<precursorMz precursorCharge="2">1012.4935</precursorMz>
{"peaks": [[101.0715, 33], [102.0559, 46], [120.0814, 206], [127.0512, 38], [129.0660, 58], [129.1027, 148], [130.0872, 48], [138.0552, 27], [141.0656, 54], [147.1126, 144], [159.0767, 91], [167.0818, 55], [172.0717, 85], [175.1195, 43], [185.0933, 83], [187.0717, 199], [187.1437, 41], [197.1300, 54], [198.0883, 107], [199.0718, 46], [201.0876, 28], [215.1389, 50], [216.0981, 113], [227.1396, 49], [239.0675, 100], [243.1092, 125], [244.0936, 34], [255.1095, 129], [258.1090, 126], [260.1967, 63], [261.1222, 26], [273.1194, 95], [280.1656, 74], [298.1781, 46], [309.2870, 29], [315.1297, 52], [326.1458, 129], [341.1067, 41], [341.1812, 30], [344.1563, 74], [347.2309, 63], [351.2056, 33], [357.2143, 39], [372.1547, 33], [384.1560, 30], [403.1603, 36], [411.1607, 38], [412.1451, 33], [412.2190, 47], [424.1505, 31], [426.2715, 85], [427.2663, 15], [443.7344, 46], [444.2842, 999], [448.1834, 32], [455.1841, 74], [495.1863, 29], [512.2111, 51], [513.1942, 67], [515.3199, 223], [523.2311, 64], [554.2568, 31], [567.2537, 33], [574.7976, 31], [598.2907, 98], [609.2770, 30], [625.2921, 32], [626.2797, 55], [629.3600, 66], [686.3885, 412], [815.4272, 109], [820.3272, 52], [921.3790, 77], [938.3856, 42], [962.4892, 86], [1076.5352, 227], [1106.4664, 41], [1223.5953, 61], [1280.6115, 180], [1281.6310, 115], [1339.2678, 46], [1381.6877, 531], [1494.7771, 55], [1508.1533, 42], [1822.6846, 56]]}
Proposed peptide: GEAGNTITGFNFEGNAPSLK
Certainty: very strong
PTMs: none; Neutral mass: 2022.972 Da; Order not fixed by the main ion series: G1-E2, N5-T6
Peak labels: y4 at 444.2842; y13 at 1381.6877; y7 at 686.3885; y10 at 1076.5352; y5 at 515.3199; imm(F) at 120.0814; b2 at 187.0717; y12 at 1280.6115; y1-H2O at 129.1027; y1 at 147.1126; int(GNT-H2O) at 255.1095; b3 at 258.1090; int(AGN) at 243.1092; int(NT) at 216.0981; y8 at 815.4272; int(NT-H2O) at 198.0883; int(GNT) at 273.1194; a2 at 159.0767; y9 at 962.4892; int(GN) at 172.0717; y4-H2O at 426.2715; int(PS) at 185.0933; int(PSL-H2O) at 280.1656; int(AGNT) at 344.1563; b6-NH3 at 513.1942; y6 at 629.3600; y3 at 347.2309; y2 at 260.1967; y11 at 1223.5953; int(AG) at 129.0660; int(PS-H2O) at 167.0818; b7-NH3 at 626.2797; y14 at 1494.7771; int(TI-H2O) at 197.1300; b4 at 315.1297; b6-H2O at 512.2111; int(TI) at 215.1389; y1-NH3 at 130.0872; imm(E) at 102.0559; int(PSL) at 298.1781; int(TI-CO) at 187.1437; b5-H2O at 411.1607; int(EAGN) at 372.1547; b5-NH3 at 412.1451; int(AG-CO) at 101.0715; int(NFEG) at 448.1834; b7-H2O at 625.2921; int(EA) at 201.0876

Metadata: Recorded for this sample: material: cell pellet. The digest was prepared with trypsin. The instrument in this experiment was Q Exactive.